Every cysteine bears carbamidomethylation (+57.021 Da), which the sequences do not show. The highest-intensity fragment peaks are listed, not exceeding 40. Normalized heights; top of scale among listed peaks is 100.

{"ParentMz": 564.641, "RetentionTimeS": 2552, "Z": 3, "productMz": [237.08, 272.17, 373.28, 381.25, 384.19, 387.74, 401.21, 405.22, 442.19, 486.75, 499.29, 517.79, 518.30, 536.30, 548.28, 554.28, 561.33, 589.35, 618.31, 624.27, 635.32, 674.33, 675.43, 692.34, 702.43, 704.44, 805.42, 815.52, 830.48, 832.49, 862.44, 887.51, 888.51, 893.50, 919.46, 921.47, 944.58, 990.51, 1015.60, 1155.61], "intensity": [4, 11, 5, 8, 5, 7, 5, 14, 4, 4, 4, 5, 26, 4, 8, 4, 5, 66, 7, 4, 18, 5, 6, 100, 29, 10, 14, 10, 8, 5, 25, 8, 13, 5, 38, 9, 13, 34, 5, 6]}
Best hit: HAPVIAIAGGLGSFEPR - 99%
PTMs: none | Molecular formula: C77H122N22O21 | Calculated monoisotopic mass: 1690.9155 Da | Backbone bonds with an ion: 12 of 16 | Protein: Ferredoxin--NADP reductase (Fjoh_1507, A5FJT9) | Position in protein: 108-124 | Taxon: Flavobacterium johnsoniae | Order not fixed by the main ion series: H1-V4, P16-R17
Peak assignments: 272.17 [y2+]; 401.21 [y3+]; 548.28 [y4+]; 635.32 [y5+]; 692.34 [y6+]; 805.42 [y7+]; 862.44 [y8+]; 919.46 [y9+]; 990.51 [y10+]; 405.22 [b4+]; 518.30 [b5+]; 589.35 [b6+]; 702.43 [b7+]; 887.51 [b10+]; 384.19 [y3-NH3+]; 674.33 [y6-H2O+]; 486.75 [y10-H2O++]; 381.25 [int(APVI)]

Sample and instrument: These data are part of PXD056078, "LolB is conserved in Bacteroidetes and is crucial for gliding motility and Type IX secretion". The sample was taken from Flavobacterium johnsoniae. Peptides were generated by digestion with trypsin. Tandem mass spectra were obtained on timsTOF Pro.